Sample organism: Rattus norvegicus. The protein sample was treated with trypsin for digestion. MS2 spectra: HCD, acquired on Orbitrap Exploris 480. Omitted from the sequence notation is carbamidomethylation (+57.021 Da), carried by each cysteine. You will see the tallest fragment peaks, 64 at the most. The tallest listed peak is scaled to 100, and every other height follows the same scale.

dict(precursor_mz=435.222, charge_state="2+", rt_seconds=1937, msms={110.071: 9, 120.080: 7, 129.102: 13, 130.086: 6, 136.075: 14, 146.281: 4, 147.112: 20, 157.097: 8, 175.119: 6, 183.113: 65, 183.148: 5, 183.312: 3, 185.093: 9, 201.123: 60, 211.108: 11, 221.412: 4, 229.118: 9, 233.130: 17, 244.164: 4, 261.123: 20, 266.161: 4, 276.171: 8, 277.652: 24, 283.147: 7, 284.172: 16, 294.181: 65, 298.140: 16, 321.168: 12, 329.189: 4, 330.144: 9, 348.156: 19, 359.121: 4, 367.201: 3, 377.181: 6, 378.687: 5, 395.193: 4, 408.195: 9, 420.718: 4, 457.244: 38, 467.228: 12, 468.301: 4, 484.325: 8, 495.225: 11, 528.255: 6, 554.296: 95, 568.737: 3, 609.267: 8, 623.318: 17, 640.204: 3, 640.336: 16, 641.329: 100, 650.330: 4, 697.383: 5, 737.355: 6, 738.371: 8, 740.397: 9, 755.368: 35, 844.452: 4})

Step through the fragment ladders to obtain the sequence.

In neutral form, the 2+ precursor at m/z 435.222 has a mass of 868.429 Da.

From the C-terminus, the y series, with water plus one proton (19.018) as its origin:
y1 147.112: +128.094 = K
y2 294.181: +147.069 = F
y3 457.244: +163.063 = Y
y4 554.296: +97.052 = P
y5 641.329: +87.033 = S
y6 740.397: +99.068 = V
Final y -> MH+: 129.04 = E

The matching peptide is EVSPYFK; 868.433 Da is its calculated mass.

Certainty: 0.99
What each peak is: 120.08 = imm(F) | 129.10 = y1-H2O | 130.09 = y1-NH3 | 136.08 = imm(Y) | 147.11 = y1 | 157.10 = internal SP-CO | 185.09 = internal SP | 201.12 = a2 | 211.11 = b2-H2O | 229.12 = b2 | 233.13 = internal PY-CO | 261.12 = internal PY | 276.17 = y2-H2O | 277.65 = y4++ | 294.18 = y2 | 298.14 = b3-H2O | 321.17 = y5++ | 330.14 = internal SPY-H2O | 348.16 = internal SPY | 395.19 = b4-H2O | 457.24 = y3 | 495.23 = internal SPYF | 554.30 = y4 | 623.32 = y5-H2O | 641.33 = y5 | 740.40 = y6